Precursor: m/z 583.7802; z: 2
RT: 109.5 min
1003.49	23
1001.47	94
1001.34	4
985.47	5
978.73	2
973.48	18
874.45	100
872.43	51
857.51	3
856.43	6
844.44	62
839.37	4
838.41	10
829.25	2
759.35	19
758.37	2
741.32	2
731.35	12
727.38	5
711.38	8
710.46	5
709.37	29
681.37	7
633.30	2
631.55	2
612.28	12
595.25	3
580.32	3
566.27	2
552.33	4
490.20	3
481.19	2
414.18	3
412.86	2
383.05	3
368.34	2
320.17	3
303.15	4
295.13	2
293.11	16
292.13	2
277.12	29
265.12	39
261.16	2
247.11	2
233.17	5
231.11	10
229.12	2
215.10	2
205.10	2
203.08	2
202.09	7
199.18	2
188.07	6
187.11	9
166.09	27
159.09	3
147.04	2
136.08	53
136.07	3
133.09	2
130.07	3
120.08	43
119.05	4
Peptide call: YEYRFLEF
Chance of being right: 0.99
Elemental formula: C58H75N11O15 | Calculated monoisotopic mass: 1165.5444 Da | Precursor error: +1.2 ppm | Matched intensity: 80% | Source protein: Raftlin (RFTN1, Q14699) | Order not shown by the fragments: none
Interpreted peaks: 166.09 is y1 | 295.13 is y2 | 711.38 is y5 | 874.45 is y6 | 1003.49 is y7 | 293.11 is b2 | 612.28 is b4 | 759.35 is b5 | 872.43 is b6 | 1001.47 is b7 | 277.12 is y2-H2O | 856.43 is y6-H2O | 985.47 is y7-H2O | 595.25 is b4-NH3 | 265.12 is a2 | 731.35 is a5 | 844.44 is a6 | 973.48 is a7 | 233.17 is int. FL-CO | 261.16 is int. FL | 320.17 is int. YR | 580.32 is int. YRFL | 120.08 is Imm-F | 136.08 is Imm-Y

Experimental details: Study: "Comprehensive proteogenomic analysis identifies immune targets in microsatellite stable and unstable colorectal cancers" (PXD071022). Organism(s): Homo sapiens. Recorded for this sample: material: primary tumor tissue (large intestine); clinical group: colorectal adenocarcinoma; extract: HLA class I peptides (W6/32 immunoprecipitation). These are peptides measured without any protease digest. For these measurements the instrument was Orbitrap Ascend.